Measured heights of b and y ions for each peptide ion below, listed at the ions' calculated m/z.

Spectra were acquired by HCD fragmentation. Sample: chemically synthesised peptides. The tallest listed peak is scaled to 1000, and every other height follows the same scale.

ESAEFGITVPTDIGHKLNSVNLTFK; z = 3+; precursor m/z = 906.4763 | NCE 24
<peaks>
217.082	30 b2
288.119	90 b3
395.229	30 y3
417.162	170 b4
508.313	20 y4
564.230	100 b5
621.251	80 b6
622.356	20 y5
679.383	50 y12^2
734.336	120 b7
735.925	70 y13^2
835.383	60 b8
892.489	930 y16^2
922.499	30 y8
934.452	40 b9
942.023	270 y17^2
992.547	1000 y18^2
1035.583	50 y9
1049.089	220 y19^2
1077.599	870 y20^2
1151.134	460 y21^2
1163.678	20 y10
1215.655	100 y22^2
1251.174	40 y23^2
1357.759	20 y12
1783.970	30 y16
</peaks>

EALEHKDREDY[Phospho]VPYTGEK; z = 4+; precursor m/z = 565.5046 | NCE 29
<peaks>
147.113	120 y1
201.087	10 b2
217.616	30 y4^2
276.155	40 y2
333.177	240 y3
347.674	660 y6^2
434.225	880 y4
597.288	360 y5
606.268	40 y14^3
612.286	40 b10^2
686.977	80 y16^3
694.341	1000 y6
710.656	50 y17^3
733.801	210 b11^2
776.322	10 y12^2
783.335	300 b12^2
</peaks>

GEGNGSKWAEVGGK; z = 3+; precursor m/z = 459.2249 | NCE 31
<peaks>
147.113	130 y1
180.616	10 y4^2
187.071	410 b2
204.134	140 y2
244.093	30 b3
261.156	410 y3
360.224	350 y4
437.743	60 y8^2
481.259	50 y9^2
489.267	190 y5
509.769	240 y10^2
560.304	370 y6
566.791	140 y11^2
595.302	1000 y12^2
630.284	40 b7
659.823	20 y13^2
746.383	380 y7
874.478	60 y8
961.510	30 y9
1018.532	50 y10
</peaks>

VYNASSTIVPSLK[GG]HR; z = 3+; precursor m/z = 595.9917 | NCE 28
<peaks>
175.119	50 y1
263.139	190 b2
312.178	40 y2
377.182	110 b3
426.246	280 y6^2
448.219	50 b4
475.780	50 y7^2
554.316	40 y3
582.846	30 y9^2
626.362	60 y10^2
669.878	180 y11^2
705.397	150 y12^2
754.432	90 y5
762.418	430 y13^2
836.415	30 b8
843.950	150 y14^2
851.485	1000 y6
950.553	220 y7
1063.637	60 y8
1164.685	40 y9
1251.717	30 y10
</peaks>

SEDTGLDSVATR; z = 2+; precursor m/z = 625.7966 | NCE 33
<peaks>
175.119	140 y1
217.082	980 b2
276.167	130 y2
332.109	400 b3
347.204	270 y3
433.157	130 b4
446.272	130 y4
460.246	20 y9^2
490.178	80 b5
533.304	600 y5
603.262	30 b6
648.331	1000 y6
761.415	360 y7
818.437	980 y8
919.484	530 y9
1034.511	710 y10
</peaks>

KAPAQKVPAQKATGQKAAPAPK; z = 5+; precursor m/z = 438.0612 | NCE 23
<peaks>
200.139	38 b2
206.631	77 y4^2
244.166	154 y2
362.229	231 b7^2
368.229	38 b4
412.255	269 y4
434.256	192 y9^2
446.274	77 b9^2
483.293	154 y5
484.780	154 y10^2
488.616	1000 y15^3
496.288	77 b5
502.291	115 b15^3
510.303	77 b10^2
520.298	231 y11^2
521.639	154 y16^3
544.990	115 b16^3
554.330	154 y6
564.337	115 y17^3
584.346	77 y12^2
624.383	77 b6
648.375	77 y13^2
732.420	38 y15^2
</peaks>

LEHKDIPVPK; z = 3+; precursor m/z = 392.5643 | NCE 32
<peaks>
147.113	150 y1
220.647	120 y4^2
243.134	60 b2
244.166	1000 y2
312.161	60 b5^2
343.234	60 y3
368.703	20 b6^2
380.193	60 b3
417.229	30 b7^2
440.287	100 y4
467.279	40 y8^2
508.288	30 b4
623.315	150 b5
668.398	20 y6
736.399	30 b6
796.493	20 y7
</peaks>

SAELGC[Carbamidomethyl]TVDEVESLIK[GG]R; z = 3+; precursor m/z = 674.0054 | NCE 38
<peaks>
159.076	700 b2
175.119	260 y1
265.674	10 y3^2
288.119	580 b3
401.203	50 b4
417.257	320 y2
458.225	50 b5
530.341	500 y3
618.255	30 b6
643.425	270 y4
719.303	20 b7
730.457	870 y5
818.371	10 b8
859.500	1000 y6
933.398	30 b9
958.568	370 y7
1062.441	30 b10
1087.611	210 y8
1202.638	560 y9
1301.706	160 y10
1402.754	90 y11
1619.806	10 y13
</peaks>